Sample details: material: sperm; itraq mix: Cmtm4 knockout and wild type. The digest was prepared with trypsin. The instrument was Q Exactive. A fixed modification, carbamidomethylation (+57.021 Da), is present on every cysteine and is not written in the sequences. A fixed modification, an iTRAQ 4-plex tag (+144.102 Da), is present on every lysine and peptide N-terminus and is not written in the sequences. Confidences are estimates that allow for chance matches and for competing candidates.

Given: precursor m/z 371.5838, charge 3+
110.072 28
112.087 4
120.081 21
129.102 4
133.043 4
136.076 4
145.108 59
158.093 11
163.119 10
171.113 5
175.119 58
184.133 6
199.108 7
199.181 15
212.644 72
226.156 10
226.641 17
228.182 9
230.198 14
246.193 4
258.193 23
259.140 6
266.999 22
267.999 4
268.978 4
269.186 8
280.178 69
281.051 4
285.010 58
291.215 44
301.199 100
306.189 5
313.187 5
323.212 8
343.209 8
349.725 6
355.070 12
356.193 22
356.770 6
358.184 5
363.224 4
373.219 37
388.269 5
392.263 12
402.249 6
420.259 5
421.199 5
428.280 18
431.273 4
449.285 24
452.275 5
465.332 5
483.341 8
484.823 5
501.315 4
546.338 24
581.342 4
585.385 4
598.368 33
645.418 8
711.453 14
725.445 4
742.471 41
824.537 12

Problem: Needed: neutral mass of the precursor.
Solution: The expression (m/z − 1.00728) × 3 evaluates to 1111.730 Da.

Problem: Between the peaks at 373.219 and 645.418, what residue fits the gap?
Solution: Between the peaks lies a gap of 272.199, matching lysine (K) with an iTRAQ 4-plex tag, for which the residue mass is 272.197.

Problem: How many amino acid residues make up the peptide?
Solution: The peptide has 7 residues.

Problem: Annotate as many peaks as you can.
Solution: 112.09 -> imm. R-NH3; 145.11 -> whole tag; 158.09 -> y1-NH3; 175.12 -> y1; 230.20 -> a1; 258.19 -> b1; 259.14 -> y2-NH3; 323.21 -> y4++; 356.19 -> y3-NH3; 363.22 -> y5-NH3++; 373.22 -> y3; 428.28 -> y6++; 483.34 -> internal LPK; 645.42 -> y4; 725.45 -> y5-NH3; 742.47 -> y5

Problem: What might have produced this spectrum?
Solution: {"ILPKPTR": "99%"}

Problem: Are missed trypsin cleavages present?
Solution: Zero.

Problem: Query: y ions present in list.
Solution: y1, y3, y4, y5 and y6.